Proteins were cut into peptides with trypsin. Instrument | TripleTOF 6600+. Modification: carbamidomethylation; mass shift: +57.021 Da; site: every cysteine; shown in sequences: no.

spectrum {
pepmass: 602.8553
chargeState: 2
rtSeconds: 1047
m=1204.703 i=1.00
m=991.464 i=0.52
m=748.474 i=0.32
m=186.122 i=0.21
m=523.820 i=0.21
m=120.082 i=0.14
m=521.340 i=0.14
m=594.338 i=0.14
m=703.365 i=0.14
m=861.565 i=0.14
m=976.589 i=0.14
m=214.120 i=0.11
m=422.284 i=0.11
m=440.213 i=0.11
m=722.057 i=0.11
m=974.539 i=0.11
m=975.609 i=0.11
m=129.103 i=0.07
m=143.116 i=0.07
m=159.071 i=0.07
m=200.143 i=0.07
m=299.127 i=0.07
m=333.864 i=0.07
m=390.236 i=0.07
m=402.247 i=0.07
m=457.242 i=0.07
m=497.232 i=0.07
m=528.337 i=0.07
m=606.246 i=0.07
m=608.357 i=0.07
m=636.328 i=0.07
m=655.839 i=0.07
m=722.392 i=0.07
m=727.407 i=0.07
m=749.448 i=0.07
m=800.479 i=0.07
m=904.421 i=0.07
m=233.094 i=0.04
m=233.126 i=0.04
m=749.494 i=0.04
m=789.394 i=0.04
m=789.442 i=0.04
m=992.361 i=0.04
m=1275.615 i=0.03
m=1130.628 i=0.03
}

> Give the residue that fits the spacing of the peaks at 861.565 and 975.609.
Observed 114.044, residue mass 114.043, matched to asparagine (N).

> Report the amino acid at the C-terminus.
Lysine (K)

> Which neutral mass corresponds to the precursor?
Evaluating 2 × (m/z − 1.00728) gives 1203.696 Da.

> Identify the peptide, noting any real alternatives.
SAANIVQVFKK, very high

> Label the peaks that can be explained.
120.082 [Imm-F] | 129.103 [y(1)-18] | 422.284 [y(3)] | 440.213 [b(5)-17] | 457.242 [b(5)] | 521.340 [y(4)] | 523.820 [y(9)^2] | 594.338 [prec-17^2] | 748.474 [y(6)] | 861.565 [y(7)] | 975.609 [y(8)] | 1204.703 [prec]

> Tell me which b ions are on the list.
b5.

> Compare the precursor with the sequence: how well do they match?
The computed m/z is 602.8561; the error is therefore -1.3 ppm.

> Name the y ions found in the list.
y3, y4, y6, y7, y8 and y9.

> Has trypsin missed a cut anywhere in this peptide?
It contains 1, located after K10.